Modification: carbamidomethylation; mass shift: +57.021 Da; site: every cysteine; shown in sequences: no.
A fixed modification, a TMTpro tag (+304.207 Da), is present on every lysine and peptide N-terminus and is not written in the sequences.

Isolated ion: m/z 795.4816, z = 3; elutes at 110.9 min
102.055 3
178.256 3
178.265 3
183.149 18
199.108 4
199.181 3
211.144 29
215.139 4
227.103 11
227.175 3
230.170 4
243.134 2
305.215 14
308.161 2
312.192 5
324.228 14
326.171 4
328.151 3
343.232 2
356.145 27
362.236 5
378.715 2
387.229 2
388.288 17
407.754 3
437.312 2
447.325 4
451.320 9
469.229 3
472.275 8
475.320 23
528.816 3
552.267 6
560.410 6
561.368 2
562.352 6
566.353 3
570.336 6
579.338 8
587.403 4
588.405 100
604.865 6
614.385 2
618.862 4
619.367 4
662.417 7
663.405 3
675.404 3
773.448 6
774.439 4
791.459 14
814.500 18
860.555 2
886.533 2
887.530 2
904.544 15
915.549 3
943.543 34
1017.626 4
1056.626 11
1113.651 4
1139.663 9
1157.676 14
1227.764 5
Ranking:
1. GLLPEELTPLILET(-18.01)QK, probability 75%
2. GLLPEELTPLILE(-18.01)TQK, probability 10%
These differ only in where the modification sits.
Organism: Mus musculus
Observed mass: 2383.423 Da
Fragment matches under the best match: 102.055 = imm(E), 183.149 = int(LP-28), 199.108 = int(TP), 199.181 = int(LL-28), 211.144 = int(LP), 215.139 = int(LT), 227.103 = int(PE), 227.175 = int(LL), 243.134 = int(EL), 305.215 = cleaved tag, 308.161 = int(LET(-18.01)-18), 312.192 = int(LTP), 324.228 = int(LLP), 326.171 = int(LET(-18.01)), 356.145 = int(PEE), 362.236 = b(1), 387.229 = y(4)-18^2+, 437.312 = int(PLIL), 447.325 = a(2), 451.320 = y(1), 469.229 = int(LPEE), 475.320 = b(2), 560.410 = a(3), 561.368 = y(2)-18, 562.352 = y(2)-17, 566.353 = int(PLILE), 588.405 = b(3), 614.385 = y(8)^2+, 662.417 = y(3), 773.448 = y(4)-18, 774.439 = y(4)-17, 791.459 = y(4), 814.500 = b(5), 886.533 = y(5)-18, 887.530 = y(5)-18 M+1, 904.544 = y(5), 915.549 = a(6), 943.543 = b(6), 1017.626 = y(6), 1056.626 = b(7), 1139.663 = b(8)-18, 1157.676 = b(8), 1227.764 = y(8)

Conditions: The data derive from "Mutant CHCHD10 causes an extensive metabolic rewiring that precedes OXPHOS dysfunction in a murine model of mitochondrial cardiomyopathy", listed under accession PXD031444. The sample was prepared from Mus musculus. Recorded for this sample: material: heart. Proteins were digested with trypsin. Mass spectrometer: Orbitrap Fusion Lumos. Fragmentation method: HCD.